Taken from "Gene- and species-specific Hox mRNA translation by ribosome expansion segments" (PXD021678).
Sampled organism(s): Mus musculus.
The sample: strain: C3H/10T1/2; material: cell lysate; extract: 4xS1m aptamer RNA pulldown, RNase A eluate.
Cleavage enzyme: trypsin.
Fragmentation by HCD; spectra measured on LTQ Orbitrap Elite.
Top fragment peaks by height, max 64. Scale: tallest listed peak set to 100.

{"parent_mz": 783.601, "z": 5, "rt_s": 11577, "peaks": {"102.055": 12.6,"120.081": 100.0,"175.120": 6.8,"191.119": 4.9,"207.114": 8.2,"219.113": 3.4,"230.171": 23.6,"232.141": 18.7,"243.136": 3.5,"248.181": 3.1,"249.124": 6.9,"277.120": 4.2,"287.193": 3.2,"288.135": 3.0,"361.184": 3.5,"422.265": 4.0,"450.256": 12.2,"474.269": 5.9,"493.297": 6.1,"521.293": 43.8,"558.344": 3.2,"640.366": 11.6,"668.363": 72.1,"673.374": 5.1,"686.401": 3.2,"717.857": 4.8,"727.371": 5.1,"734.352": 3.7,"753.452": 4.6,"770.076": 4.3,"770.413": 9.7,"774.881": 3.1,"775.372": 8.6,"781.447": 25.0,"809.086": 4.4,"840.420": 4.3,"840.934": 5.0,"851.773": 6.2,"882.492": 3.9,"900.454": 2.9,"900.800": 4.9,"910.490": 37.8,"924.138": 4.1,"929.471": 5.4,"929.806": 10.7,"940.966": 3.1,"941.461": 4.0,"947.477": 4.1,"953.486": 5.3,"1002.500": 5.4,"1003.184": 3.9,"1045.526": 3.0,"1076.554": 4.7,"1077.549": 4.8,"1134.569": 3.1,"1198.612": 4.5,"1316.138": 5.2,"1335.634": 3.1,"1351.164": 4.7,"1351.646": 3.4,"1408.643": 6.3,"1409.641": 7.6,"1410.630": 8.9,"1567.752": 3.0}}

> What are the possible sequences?
[TMT6plex]-GYAFIEFASFEDAK[TMT6plex]EALNSC[Carbamidomethyl]NK[TMT6plex]MEIEGR
Confidence: confident

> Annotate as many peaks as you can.
120.08 (immonium F), 668.36 (b4), 521.29 (b3), 910.49 (b6), 781.45 (b5), 230.17 (intact tag), 232.14 (y2), 102.06 (immonium E), 450.26 (b2), 640.37 (a4), 929.81 (y20(3+) 13C), 770.41 (y16(3+) 13C), 775.37 (y11-NH3(2+)), 249.12 (EF-CO internal), 175.12 (y1), 493.30 (a3), 474.27 (y4), 929.47 (y20(3+)), 673.37 (EDAK[TMT6plex] internal), 191.12 (AF-CO internal), 717.86 (y10-H2O(2+)), 753.45 (a5), 770.08 (y16(3+)), 840.42 (y12(2+)), 277.12 (EF internal), 422.27 (a2), 882.49 (a6), 734.35 (y6), 243.14 (IE internal), 361.18 (y3), 219.11 (AF internal), 287.19 (b1), 558.34 (AK[TMT6plex]E internal), 774.88 (y11-H2O(2+)), 900.45 (y19(3+))

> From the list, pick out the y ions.
y1, y2, y3, y4, y6, y12, y16, y19 and y20.